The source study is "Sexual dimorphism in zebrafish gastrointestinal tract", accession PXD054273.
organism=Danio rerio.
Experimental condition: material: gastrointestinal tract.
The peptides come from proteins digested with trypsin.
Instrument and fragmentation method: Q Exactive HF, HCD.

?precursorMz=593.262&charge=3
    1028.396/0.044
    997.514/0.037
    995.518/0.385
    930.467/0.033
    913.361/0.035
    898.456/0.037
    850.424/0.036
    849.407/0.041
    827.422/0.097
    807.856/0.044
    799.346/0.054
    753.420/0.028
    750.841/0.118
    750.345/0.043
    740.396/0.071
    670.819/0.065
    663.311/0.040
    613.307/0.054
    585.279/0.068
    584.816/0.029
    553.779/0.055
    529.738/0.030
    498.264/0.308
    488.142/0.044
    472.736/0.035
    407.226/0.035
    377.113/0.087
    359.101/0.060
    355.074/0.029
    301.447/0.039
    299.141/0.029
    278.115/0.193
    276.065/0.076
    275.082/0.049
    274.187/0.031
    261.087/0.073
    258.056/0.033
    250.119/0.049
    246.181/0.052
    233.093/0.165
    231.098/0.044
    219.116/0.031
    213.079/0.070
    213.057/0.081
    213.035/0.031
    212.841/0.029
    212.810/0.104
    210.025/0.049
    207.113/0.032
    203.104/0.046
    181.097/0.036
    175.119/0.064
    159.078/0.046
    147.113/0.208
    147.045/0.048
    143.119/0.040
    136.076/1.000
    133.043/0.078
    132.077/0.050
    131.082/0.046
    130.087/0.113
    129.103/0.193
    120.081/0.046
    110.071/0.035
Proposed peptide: YNC(cam)DTEPASHEDLVK - almost certain, 99%
Elemental formula: C74H112N20O29S | Share of listed intensity explained: 70% | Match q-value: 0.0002 | Protein match: Alpha-2-HS-glycoprotein 1 precursor (ahsg1, A0A8M1PKY8) | Position in protein: 126-140 | Precursor neutral mass: 1776.764 Da
Annotated peaks:
136.076,imm Y
995.518,y9
498.264,y9(2+)
147.113,y1
129.103,y1-H2O
278.115,b2
750.841,y13(2+)
130.087,y1-NH3
827.422,y7
377.113,C(cam)DT internal
133.043,imm C(cam)
276.065,C(cam)D internal
261.087,b2-NH3
740.396,y6
670.819,y12(2+)
359.101,C(cam)DT-H2O internal
553.779,y10-H2O(2+)
799.346,y14-NH3(2+)
613.307,y11(2+)
246.181,y2
275.082,NC(cam) internal
250.119,a2
159.078,AS internal
203.104,TE-CO internal
131.082,AS-CO internal
807.856,y14(2+)
231.098,TE internal
898.456,y8
110.071,imm H